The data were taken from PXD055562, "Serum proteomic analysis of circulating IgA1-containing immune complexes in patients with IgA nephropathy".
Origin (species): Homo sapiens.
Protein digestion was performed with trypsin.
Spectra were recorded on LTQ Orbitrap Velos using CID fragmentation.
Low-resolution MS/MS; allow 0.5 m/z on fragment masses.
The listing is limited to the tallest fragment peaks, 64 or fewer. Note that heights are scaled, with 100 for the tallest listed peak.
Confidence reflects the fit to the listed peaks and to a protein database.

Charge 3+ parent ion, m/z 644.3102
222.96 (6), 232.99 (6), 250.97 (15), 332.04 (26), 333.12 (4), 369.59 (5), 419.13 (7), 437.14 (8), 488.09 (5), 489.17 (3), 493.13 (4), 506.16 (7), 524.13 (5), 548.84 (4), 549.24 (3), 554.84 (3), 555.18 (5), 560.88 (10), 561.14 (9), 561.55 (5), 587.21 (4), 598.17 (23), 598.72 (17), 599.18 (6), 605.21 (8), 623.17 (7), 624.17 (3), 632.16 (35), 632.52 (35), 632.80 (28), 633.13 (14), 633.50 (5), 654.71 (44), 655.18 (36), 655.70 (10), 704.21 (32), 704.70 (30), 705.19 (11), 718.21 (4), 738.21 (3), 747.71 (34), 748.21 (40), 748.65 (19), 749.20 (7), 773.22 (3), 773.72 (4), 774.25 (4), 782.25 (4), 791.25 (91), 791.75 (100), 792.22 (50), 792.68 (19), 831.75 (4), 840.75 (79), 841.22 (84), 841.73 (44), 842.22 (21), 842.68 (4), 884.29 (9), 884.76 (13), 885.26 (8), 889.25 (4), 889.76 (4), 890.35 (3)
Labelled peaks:
m/z 598.17: y11^2
m/z 654.71: y12^2 +L
m/z 704.21: y13^2 +V
m/z 748.21: y14^2 +S
m/z 791.75: y15^2 +S
m/z 841.22: y16^2 +V
m/z 561.14: y16^3
m/z 884.76: y17^2 +S
m/z 250.97: b2 +YS
m/z 605.21: b6-18
Matches:
1) YSVSSVLPGCAEPWNHGK | firm, 99%
PTMs: none
Bonds covered: 7 of 17
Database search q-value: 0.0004
From protein: Immunoglobulin heavy constant alpha 1 (IGHA1, P01876)
Protein positions: 183-200
Cleavage: one end was not made by the enzyme
Residues the ladder does not order: P8-K18